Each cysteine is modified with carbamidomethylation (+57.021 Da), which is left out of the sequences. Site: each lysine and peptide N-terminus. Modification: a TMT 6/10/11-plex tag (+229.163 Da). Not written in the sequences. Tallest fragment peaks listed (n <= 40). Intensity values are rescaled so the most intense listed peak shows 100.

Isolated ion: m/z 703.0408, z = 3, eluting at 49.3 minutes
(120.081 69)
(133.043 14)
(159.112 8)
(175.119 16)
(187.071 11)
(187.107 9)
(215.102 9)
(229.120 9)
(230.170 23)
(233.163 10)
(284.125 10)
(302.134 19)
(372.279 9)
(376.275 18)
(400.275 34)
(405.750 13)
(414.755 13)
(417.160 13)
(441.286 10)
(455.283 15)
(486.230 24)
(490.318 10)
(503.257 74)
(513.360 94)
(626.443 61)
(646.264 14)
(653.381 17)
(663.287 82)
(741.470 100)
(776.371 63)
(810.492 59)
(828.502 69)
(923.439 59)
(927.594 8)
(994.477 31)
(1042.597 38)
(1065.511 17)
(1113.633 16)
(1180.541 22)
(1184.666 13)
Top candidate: GIILDSVDAAFICPGSSR
Probability: 0.99
Calculated monoisotopic mass: 2106.0982 Da; Precursor mass error: +1.1 ppm; Matched intensity: 92%; Bonds covered: 13 of 17; Measured neutral mass: 2106.101 Da; Specificity: one end was not made by the enzyme; Residues whose order the peaks leave open: G1-I2, P14-S17
Peak annotations:
y1 175.12
y5 503.26
y6 663.29
y7 776.37
y8 923.44
y9 994.48
y10 1065.51
y11 1180.54
b2 400.28
b3 513.36
b4 626.44
b5 741.47
b6 828.50
b8 1042.60
b9 1113.63
b10 1184.67
y5-NH3 486.23
y6-NH3 646.26
b6-H2O 810.49
a2 372.28
internal SV-CO 159.11
internal DA 187.07
internal SV 187.11
internal VD 215.10
internal LD 229.12
internal DSV-H2O 284.13
internal DSV 302.13
internal DSVD 417.16
internal IILD 455.28
immonium F 120.08
immonium C(cam) 133.04
cleaved tag 230.17

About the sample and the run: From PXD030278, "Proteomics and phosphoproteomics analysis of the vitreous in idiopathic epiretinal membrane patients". In terms of species, the sample is from Homo sapiens. Sample conditions: material: vitreous humor. Proteins were subjected to digestion with trypsin. The measurements used Orbitrap Exploris 480 as the mass spectrometer and HCD for fragmentation.